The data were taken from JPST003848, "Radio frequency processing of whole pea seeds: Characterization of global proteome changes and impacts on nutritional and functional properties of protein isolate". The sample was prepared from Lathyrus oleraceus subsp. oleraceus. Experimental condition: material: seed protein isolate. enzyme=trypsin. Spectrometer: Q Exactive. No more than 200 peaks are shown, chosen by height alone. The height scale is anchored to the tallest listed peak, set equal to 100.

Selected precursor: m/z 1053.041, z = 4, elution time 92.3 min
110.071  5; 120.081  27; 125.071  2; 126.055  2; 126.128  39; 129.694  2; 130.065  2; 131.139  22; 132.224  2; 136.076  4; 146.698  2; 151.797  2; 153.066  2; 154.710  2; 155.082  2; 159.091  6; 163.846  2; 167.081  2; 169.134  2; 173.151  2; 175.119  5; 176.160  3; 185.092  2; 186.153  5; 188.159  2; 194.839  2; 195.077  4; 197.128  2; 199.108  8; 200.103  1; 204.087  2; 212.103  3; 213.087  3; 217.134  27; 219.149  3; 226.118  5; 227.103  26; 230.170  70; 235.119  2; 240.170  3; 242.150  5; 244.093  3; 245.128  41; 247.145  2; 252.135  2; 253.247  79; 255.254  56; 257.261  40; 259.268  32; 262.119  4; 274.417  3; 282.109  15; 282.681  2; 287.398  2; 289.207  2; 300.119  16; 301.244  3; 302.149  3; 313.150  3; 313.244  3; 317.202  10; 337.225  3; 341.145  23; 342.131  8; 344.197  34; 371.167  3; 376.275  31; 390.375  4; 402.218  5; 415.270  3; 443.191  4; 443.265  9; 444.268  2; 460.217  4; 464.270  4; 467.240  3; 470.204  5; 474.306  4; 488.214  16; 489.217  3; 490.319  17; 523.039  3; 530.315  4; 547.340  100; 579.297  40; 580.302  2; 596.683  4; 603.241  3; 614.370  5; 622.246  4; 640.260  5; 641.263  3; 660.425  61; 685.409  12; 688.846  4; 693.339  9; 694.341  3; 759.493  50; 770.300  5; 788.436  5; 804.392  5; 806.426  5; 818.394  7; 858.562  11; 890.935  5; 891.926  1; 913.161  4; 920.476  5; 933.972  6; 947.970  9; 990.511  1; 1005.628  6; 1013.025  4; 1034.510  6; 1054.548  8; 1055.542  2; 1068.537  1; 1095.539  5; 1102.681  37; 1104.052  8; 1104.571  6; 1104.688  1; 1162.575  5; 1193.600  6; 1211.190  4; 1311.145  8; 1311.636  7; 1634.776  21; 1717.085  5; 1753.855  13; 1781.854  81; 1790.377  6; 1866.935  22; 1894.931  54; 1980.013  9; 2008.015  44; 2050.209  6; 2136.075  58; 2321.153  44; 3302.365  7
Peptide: [TMT6plex]-SFDNLNNWREEFLIQANPSDPENFPFVVIGNK[TMT6plex]
Confidence in the match: very strong
Modified residues: a TMT 6/10/11-plex tag on the N-terminus and a TMT 6/10/11-plex tag on K32 | Theoretical neutral mass: 4208.1373 Da | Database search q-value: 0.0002 | Protein: Ras-related protein Rab7 (P31022) | Position in protein: 95-126 | Taxon: Pisum sativum | Stretches of unproven order: W8-R9, P18-F24
Annotated peaks: 120.081: F immonium, 126.128: tag reporter, 131.139: tag reporter, 159.091: W immonium, 167.081: internal PS-H2O, 185.092: internal PS, 199.108: internal PE-CO, 200.103: internal QA, 212.103: internal NP, 213.087: internal DP, 217.134: internal FP-CO, 219.149: internal FV-CO, 227.103: internal PE, 230.170: cleaved tag, 242.150: internal IQ, 244.093: internal EN, 245.128: internal FP, 247.145: internal FV, 262.119: internal NF, 282.109: internal PSD-H2O, 289.207: a1, 300.119: internal PSD, 317.202: b1, 341.145: internal PEN, 342.131: internal DPE, 344.197: internal PFV, 376.275: y1, 443.265: internal PFVV, 444.268: internal PFVV M+1, 464.270: b2, 488.214: internal PENF, 489.217: internal PENF M+1, 490.319: y2, 530.315: y3-NH3, 547.340: y3, 579.297: b3, 580.302: b3 M+1, 640.260: internal PSDPEN, 641.263: internal PSDPEN M+1, 660.425: y4, 688.846: b9(2+), 693.339: b4, 694.341: b4 M+1, 759.493: y5, 806.426: b5, 858.562: y6, 920.476: b6, 947.970: b13(2+), 1005.628: y7, 1034.510: b7, 1068.537: b15(2+), 1095.539: b16-NH3(2+), 1102.681: y8, 1104.052: b16(2+), 1634.776: b11, 1753.855: a12, 1781.854: b12, 1866.935: a13, 1894.931: b13, 1980.013: a14, 2008.015: b14, 2136.075: b15, 2321.153: b17